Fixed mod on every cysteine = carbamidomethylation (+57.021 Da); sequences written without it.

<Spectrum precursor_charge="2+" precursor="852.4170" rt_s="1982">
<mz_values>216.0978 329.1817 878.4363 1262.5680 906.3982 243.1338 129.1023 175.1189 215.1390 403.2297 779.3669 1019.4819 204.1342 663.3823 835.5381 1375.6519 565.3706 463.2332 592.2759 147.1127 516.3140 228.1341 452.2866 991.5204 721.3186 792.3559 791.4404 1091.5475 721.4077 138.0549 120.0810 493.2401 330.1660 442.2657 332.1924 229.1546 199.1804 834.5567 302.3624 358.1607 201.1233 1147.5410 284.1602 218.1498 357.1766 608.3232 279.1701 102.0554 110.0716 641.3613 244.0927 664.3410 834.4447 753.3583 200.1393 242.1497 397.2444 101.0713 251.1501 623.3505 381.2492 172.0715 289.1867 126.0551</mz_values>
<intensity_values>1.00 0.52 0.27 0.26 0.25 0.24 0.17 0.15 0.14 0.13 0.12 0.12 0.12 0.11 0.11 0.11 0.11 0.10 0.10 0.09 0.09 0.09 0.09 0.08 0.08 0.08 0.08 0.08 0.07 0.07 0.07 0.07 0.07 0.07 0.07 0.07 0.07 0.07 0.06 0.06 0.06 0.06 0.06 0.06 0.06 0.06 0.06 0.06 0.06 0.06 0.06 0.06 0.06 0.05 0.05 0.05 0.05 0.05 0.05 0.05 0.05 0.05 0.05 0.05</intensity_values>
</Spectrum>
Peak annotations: 147.11 [y1 +K]; 204.13 [y2 +G]; 332.19 [y3 +Q]; 463.23 [y4 +M]; 592.28 [y5 +Q[Deamidated]]; 721.32 [y6 +E]; 792.36 [y7 +A]; 906.40 [y8 +N]; 1019.48 [y9 +I]; 1147.54 [y10 +Q]; 1262.57 [y11 +D]; 1375.65 [y12 +I]; 216.10 [b2 +TN]; 329.18 [b3 +I]; 442.27 [b4 +I]; 129.10 [y1-H2O]; 200.14 [internal NI-CO]; 228.13 [internal NI]; 242.15 [internal QI]; 244.09 [internal DQ]; 357.18 [internal IDQ]; 101.07 [Imm-Q]; 102.06 [Imm-E]
Proposed peptide: TNIIDQINAEQ[Deamidated]MQGK [99%]
Modified residues: deamidation on Q11; Elemental formula: C70H118N20O27S; Monoisotopic mass: 1702.8196 Da; Cleavages seen: 13 of 14; From protein: Large ribosomal subunit protein bL19 (rplS, Q5ZYH7); Protein positions: 2-16

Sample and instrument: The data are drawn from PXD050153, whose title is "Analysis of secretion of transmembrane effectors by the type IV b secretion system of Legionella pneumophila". The sample comes from Legionella pneumophila. The proteins were cleaved with trypsin. Spectra from Q Exactive, fragmentation method HCD.